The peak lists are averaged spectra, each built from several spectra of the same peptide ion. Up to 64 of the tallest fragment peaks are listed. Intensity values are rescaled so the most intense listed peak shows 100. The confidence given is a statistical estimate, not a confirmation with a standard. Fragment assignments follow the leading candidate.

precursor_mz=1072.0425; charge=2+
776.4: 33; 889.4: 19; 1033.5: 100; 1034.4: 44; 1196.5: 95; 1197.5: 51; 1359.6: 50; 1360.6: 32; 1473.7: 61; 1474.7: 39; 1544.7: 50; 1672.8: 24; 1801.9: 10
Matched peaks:
776.4: y7+
889.4: y8+ +L
1033.5: y10+ +GS
1196.5: y11+ +Y
1359.6: y12+ +Y
1473.7: y13+ +N
1544.7: y14+ +A
1672.8: y15+ +Q
1034.4: y10+ isotope
1197.5: y11+ isotope
1360.6: y12+ isotope
1474.7: y13+ isotope
Best candidate: DKVQQANYYGSLTQASTIR
P(correct): 90%
Other possibilities: n/a
Chemical formula: C92H147N27O32; Calculated monoisotopic mass: 2142.0705 Da; Intensity explained: 98%; Backbone bonds with an ion: 8 of 18; Taxon: Zea mays; Order not shown by the fragments: D1-Q4, G10-S11, T13-R19

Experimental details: Species sampled: Zea mays. Fragmentation type: HCD. Fragment tolerance: 0.5 m/z.